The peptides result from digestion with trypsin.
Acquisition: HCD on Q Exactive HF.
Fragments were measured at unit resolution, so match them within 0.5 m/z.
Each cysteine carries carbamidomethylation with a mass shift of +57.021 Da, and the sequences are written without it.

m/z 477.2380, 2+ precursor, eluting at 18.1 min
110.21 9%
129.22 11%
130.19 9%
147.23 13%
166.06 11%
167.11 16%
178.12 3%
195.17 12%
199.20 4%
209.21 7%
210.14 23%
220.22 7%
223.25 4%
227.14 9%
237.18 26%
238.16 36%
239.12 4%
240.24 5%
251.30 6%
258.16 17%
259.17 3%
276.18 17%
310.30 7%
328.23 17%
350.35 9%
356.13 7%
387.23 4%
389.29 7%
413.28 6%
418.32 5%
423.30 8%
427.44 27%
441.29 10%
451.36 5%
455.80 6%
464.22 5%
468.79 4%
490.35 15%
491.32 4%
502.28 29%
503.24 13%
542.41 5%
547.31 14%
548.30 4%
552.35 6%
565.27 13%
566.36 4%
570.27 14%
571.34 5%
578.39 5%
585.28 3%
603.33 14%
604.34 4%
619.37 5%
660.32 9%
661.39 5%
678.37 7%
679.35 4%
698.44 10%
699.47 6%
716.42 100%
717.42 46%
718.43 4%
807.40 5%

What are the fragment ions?
* 716.42 = y6
* 717.42 = y6 iso1
* 238.16 = b2
* 427.44 = y7^2+
* 210.14 = a2
* 276.18 = y2
* 258.16 = y2-H2O
* 490.35 = y4
* 547.31 = b5-H2O
* 565.27 = b5
* 147.23 = y1
* 129.22 = y1-H2O
* 698.44 = y6-H2O
* 110.21 = imm H
* 660.32 = b6-H2O
* 220.22 = b2-H2O
* 310.30 = y5^2+
* 678.37 = b6
* 389.29 = y3
* 661.39 = b6-H2O iso1
* 464.22 = b4
* 619.37 = y5
* 807.40 = b7
* 566.36 = b5 iso1
* 548.30 = b5-H2O iso1
* 491.32 = y4 iso1
* 679.35 = b6 iso1

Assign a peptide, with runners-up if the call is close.
[Carbamyl]-GHPETLEK (confidence 90%)

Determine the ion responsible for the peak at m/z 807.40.
The peak at m/z 807.40 comes from b7, that is, the first 7 residues (GHPETLE), charge 1+.

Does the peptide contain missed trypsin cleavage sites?
Zero missed sites.